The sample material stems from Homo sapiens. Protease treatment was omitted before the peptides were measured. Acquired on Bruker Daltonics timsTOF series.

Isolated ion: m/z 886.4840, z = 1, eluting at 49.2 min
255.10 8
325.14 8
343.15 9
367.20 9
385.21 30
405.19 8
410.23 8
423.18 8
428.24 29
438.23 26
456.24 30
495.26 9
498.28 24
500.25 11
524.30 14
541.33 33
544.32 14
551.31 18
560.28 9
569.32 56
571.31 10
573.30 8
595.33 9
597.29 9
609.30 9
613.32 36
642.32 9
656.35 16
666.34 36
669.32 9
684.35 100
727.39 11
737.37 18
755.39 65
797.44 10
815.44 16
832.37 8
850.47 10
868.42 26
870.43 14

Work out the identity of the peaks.
ion	m/z
b4-H2O	325.14
b4	343.15
a5	428.24
b5-H2O	438.23
b5	456.24
int PSSLL	498.28
a6	541.33
y5	544.32
b6-H2O	551.31
b6	569.32
a7	656.35
b7-H2O	666.34
b7	684.35
a8	727.39
b8-H2O	737.37
b8	755.39
y8-H2O	797.44
y8	815.44

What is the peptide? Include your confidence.
APSSLLDAL
ID confidence: 0.99
Lower-ranked matches: none close

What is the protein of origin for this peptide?
Phosphatidylinositol-binding clathrin assembly protein (PICALM, Q13492), residues 270 to 278.